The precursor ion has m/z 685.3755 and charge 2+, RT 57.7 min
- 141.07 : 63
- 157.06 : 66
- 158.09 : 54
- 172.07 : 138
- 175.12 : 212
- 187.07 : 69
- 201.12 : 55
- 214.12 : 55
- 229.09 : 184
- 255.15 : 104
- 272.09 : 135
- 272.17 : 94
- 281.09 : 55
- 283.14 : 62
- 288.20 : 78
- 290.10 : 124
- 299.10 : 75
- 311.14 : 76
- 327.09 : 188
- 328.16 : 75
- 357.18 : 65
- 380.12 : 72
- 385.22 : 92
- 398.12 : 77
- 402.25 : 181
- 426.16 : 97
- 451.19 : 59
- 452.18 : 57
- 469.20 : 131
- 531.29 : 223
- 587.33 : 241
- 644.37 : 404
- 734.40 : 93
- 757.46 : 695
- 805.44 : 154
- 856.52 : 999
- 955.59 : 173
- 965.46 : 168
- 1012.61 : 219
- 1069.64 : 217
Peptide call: ADNGGVVLLENLR
Confidence: 0.99
Lower-ranked matches: none close
Modifications: none
Precursor error: +0.2 ppm
Intensity explained: 65%
Cleavages seen: 11 of 12
Protein: Phosphoglycerate kinase (MMYC01_206016, A0A175W3X8)
Species: Madurella mycetomatis
Stretches of unproven order: A1-D2
Peak labels:
158.09 y1-17
172.07 int(NG)
175.12 y1
187.07 b2
214.12 int(GGV)
229.09 int(NGG)
288.20 y2
328.16 int(NGGV)
357.18 int(LEN)
385.22 y3-17
402.25 y3
531.29 y4
644.37 y5
757.46 y6
856.52 y7
955.59 y8
1012.61 y9
1069.64 y10

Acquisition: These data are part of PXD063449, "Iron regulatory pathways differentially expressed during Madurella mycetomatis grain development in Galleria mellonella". Sample: Madurella mycetomatis. The sample: strain: MM55; material: mycelia; treatment: iron limitation; time: 7 days; medium: iron-deplete yeast nitrogen base with glucose and glutamine, pH 6.5; extract: SDS lysate, FASP tryptic digest. Proteins were digested with trypsin. The spectra come from Q Exactive, and fragmentation was by HCD.